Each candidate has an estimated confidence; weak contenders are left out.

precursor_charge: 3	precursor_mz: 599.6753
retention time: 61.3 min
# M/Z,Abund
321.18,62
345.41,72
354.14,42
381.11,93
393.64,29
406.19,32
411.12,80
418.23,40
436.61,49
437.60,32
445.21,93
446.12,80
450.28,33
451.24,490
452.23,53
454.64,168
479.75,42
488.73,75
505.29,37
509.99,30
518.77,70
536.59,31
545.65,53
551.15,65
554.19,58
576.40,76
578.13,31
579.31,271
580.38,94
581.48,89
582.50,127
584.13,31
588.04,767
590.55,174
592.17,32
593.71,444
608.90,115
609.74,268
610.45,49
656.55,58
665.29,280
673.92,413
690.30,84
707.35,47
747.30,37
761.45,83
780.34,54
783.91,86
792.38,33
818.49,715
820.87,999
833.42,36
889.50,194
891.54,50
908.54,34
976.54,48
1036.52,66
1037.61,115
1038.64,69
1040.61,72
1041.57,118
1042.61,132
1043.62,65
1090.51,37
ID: (+304.21)-SLANAQSNQQK(+304.21) (99%)
Theoretical neutral mass: 1796.0038 Da
Matched intensity: 45%
Bond coverage: 9 of 10
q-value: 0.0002
Order taken from the database: S1-L2
Ion assignments: 451.24: y1+, 579.31: y2+, 707.35: y3+, 354.14: y3++, 411.12: y4++, 908.54: y5+, 454.64: y5++, 1036.52: y6+, 518.77: y6++, 554.19: y7++, 505.29: b2+, 576.40: b3+, 690.30: b4+, 761.45: b5+, 381.11: b5++, 889.50: b6+, 445.21: b6++, 976.54: b7+, 488.73: b7++, 1090.51: b8+, 609.74: b9++, 673.92: b10++, 479.75: b7-H2O++, 665.29: b10-H2O++ or b10-NH3++, 593.71: precursor-H2O+++, 452.23: y1+ iso1, 580.38: y2+ iso1

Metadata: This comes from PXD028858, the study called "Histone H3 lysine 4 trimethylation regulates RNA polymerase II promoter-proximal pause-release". Sample organism: Mus musculus. Recorded for this sample: strain: E14 embryonic stem cells, DPY30-mAID; material: cells; extract: immunoprecipitate; mixed conditions: vehicle (DMSO) 0 h and auxin 8 h; anti-RNA polymerase II and IgG control pull-downs. The proteins underwent trypsin digestion. Instrument = Orbitrap Fusion Lumos; fragmentation = CID. MS2 resolution: low (0.5 m/z tolerance).